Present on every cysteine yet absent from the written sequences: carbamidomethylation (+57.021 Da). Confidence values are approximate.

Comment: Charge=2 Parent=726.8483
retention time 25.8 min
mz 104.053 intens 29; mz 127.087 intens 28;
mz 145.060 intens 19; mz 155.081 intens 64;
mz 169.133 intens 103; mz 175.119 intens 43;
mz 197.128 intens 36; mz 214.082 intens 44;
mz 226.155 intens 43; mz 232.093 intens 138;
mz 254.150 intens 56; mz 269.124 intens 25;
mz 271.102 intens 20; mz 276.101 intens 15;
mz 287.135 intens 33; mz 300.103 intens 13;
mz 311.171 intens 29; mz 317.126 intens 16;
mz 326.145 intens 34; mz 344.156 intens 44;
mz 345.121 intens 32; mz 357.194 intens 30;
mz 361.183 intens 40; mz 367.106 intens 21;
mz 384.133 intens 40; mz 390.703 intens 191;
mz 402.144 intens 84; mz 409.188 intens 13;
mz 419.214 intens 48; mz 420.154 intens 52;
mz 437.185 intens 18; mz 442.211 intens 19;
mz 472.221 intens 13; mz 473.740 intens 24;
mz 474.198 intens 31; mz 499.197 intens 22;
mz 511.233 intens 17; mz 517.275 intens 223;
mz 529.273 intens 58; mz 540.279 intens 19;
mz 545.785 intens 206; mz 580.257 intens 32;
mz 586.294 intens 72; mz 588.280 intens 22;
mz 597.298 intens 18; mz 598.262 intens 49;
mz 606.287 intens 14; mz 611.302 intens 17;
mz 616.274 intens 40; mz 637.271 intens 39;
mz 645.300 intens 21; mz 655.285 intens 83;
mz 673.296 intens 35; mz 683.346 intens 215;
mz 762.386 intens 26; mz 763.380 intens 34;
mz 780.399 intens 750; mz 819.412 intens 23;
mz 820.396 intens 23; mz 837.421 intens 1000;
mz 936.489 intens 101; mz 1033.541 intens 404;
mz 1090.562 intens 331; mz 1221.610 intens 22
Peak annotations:
| m/z | ion |
|---|---|
| 175.119 | y1 +R |
| 361.183 | y3 +GE |
| 529.273 | y5 +PA |
| 586.294 | y6 +G |
| 683.346 | y7 +P |
| 780.399 | y8 +P |
| 390.703 | y8^2+ |
| 837.421 | y9 +G |
| 419.214 | y9^2+ |
| 936.489 | y10 +V |
| 1033.541 | y11 +P |
| 517.275 | y11^2+ |
| 1090.562 | y12 +G |
| 545.785 | y12^2+ |
| 1221.610 | y13 +M |
| 611.302 | y13^2+ |
| 145.060 | b2 +SG |
| 232.093 | b3 +S |
| 420.154 | b5 +MG |
| 616.274 | b7 +PV |
| 673.296 | b8 +G |
| 287.135 | y2-NH3 |
| 344.156 | y3-NH3 |
| 762.386 | y8-H2O |
| 763.380 | y8-NH3 |
| 819.412 | y9-H2O |
| 820.396 | y9-NH3 |
| 214.082 | b3-H2O |
| 345.121 | b4-H2O |
| 402.144 | b5-H2O |
| 499.197 | b6-H2O |
| 598.262 | b7-H2O |
| 655.285 | b8-H2O |
| 588.280 | a7 |
| 645.300 | a8 |
| 127.087 | internal GP-CO |
| 155.081 | internal GP |
| 169.133 | internal PV-CO |
| 197.128 | internal PV |
| 254.150 | internal GPV |
| 276.101 | internal GSM |
| 311.171 | internal GPVG |
| 104.053 | immonium M |
Candidates:
1) SGSMGPVGPPGPAGER (confidence 0.99)
Modified residues: none
Calculated mass: 1451.6827 Da
Mass error: -0.5 ppm
Intensity explained: 91%
Cleavages seen: 12 of 15
Stretches of unproven order: S1-G2, P12-A13, G14-E15

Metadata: Precursors were fragmented using HCD. Material: synthetic peptides.